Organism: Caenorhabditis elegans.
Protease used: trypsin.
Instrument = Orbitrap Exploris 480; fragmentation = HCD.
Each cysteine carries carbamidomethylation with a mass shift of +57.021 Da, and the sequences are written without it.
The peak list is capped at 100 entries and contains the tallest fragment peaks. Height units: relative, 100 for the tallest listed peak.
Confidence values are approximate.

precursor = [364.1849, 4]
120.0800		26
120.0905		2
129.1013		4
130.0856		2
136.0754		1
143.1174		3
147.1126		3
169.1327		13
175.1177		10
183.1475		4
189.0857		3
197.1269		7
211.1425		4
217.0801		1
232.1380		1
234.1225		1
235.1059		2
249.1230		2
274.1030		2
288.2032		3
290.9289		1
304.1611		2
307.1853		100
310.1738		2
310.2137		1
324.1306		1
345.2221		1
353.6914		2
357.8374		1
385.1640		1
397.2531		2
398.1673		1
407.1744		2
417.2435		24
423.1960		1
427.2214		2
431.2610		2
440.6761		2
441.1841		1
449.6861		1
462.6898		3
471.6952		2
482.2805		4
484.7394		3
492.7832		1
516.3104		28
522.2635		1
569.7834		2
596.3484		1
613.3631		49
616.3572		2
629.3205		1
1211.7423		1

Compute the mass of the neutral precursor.
Result 1452.710 Da; calc: (m/z − 1.00728) × 4.

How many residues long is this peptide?
The peptide is 13 residues long.

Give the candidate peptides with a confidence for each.
VSEGIDFSHHLGR (confidence 99%)

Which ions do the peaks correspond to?
| m/z | ion |
|---|---|
| 120.0800 | immonium F |
| 175.1177 | y1 |
| 232.1380 | y2 |
| 310.1738 | y5^2 |
| 345.2221 | y3 |
| 353.6914 | y6^2 |
| 427.2214 | y7^2 |
| 482.2805 | y4 |
| 484.7394 | y8^2 |
| 569.7834 | y10^2 |

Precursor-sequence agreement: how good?
The error is -0.3 ppm relative to the theoretical m/z of 364.1850.

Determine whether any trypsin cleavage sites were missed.
No site was missed.

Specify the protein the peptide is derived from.
General transcription and DNA repair factor IIH helicase subunit XPD (xpd-1, Q9N3L2), residues 598 to 610.